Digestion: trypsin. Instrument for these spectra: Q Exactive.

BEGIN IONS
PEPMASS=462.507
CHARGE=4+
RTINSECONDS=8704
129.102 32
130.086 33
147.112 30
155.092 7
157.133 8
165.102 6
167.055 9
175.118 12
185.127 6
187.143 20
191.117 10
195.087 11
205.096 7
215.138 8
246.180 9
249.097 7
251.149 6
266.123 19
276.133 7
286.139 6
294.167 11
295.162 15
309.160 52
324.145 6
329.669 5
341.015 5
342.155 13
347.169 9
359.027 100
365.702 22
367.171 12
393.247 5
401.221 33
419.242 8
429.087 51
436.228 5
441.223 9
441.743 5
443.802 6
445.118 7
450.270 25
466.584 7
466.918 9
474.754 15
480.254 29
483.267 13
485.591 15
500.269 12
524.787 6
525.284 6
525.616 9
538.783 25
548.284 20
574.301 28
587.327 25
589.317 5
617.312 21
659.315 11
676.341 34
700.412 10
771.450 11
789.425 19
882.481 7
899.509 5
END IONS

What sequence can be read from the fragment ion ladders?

Taking the precursor at m/z 462.507 with its charge of 4+, we get a neutral mass of 1845.999 Da.

y series read C-terminus first; origin at water plus a proton (19.018):
y1 147.112: +128.094 = K
y2 246.180: +99.068 = V
y3 393.247: +147.067 = F
y4 450.270: +57.023 = G
y5 587.327: +137.057 = H
y6 700.412: +113.085 = L/I
y7 771.450: +71.038 = A
y8 899.509: +128.059 = Q
Gap between the last y ion and the whole peptide (MH+): 947.50 = unidentified residues

Series: b; read from: N-terminus; start: a proton (1.007):
b2 266.123: +265.116 = a gap that may be H + Q (this step gives no order)
b3 367.171: +101.048 = T
b4 480.254: +113.083 = L/I
b5 617.312: +137.058 = H

Joining the ladders at b 617.312 and y 899.509: 331.19 = unidentified residues

Result: [265.116]TLH[331.19]QALHGFVK, incomplete where a mass is shown. L = Leu or Ile.

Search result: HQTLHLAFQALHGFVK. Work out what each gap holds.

- HQ: calculated 265.117, observed 265.116
- LAF: calculated 331.190, observed 331.19
Its calculated mass is 1846.000 Da, and the precursor gives 1845.999.

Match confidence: very strong, 99%
Fragment matches: y1 at 147.112, y2 at 246.180, y3 at 393.247, y4 at 450.270, y5 at 587.327, y5^2+ at 294.167, y6 at 700.412, y7 at 771.450, y8 at 899.509, b2 at 266.123, b3 at 367.171, b4 at 480.254, b5 at 617.312, b5^2+ at 309.160, b6^2+ at 365.702, b7^2+ at 401.221, b8^2+ at 474.754, b9^2+ at 538.783, b10^2+ at 574.301, b12^3+ at 466.584, b13^3+ at 485.591, y1-18 at 129.102, y1-17 at 130.086, y8-17 at 882.481, y8-17^2+ at 441.743, b2-17 at 249.097, a5 at 589.317, internal LA-28 at 157.133, internal LA at 185.127, internal TL-28 at 187.143, internal HG at 195.087, internal GF at 205.096, internal TL at 215.138, internal LH at 251.149, internal FQ at 276.133, internal HGF at 342.155, internal AFQ at 347.169, internal HGFV at 441.223, b12^3+ M+1 at 466.918